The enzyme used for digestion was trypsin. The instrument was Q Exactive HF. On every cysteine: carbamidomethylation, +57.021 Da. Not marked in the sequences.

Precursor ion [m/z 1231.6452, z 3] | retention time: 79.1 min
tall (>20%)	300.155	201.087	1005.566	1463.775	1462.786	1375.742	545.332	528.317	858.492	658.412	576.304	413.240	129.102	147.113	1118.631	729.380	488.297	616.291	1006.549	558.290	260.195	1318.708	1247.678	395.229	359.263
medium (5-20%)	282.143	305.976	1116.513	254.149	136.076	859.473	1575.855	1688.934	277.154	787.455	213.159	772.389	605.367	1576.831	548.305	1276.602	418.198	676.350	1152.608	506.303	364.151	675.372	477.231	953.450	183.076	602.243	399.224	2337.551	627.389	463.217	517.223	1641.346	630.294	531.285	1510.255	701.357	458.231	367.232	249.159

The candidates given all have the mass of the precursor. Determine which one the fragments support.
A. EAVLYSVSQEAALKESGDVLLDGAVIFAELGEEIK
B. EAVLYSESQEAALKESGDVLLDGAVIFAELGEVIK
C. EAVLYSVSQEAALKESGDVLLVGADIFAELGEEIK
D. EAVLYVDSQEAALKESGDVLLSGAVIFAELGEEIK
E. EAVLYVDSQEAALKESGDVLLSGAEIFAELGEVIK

The peptide is EAVLYVDSQEAALKESGDVLLSGAEIFAELGEVIK (E).

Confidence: 99%
Peak identities: 147.11 = y1, 260.20 = y2, 359.26 = y3, 545.33 = y5, 658.41 = y6, 787.46 = y7, 858.49 = y8, 1005.57 = y9, 1118.63 = y10, 1247.68 = y11, 1318.71 = y12, 1375.74 = y13, 1462.79 = y14, 1575.86 = y15, 1688.93 = y16, 1152.61 = y22^2, 201.09 = b2, 300.16 = b3, 413.24 = b4, 576.30 = b5, 675.37 = b6, 1276.60 = b12, 953.45 = b18^2, 129.10 = y1-H2O, 183.08 = b2-H2O, 282.14 = b3-H2O, 395.23 = b4-H2O, 558.29 = b5-H2O, 772.39 = b7-H2O, 1116.51 = b10-H2O, 548.31 = a5, 213.16 = internal VL, 249.16 = internal LY-CO, 277.15 = internal LY, 399.22 = internal LGEV, 136.08 = imm(Y)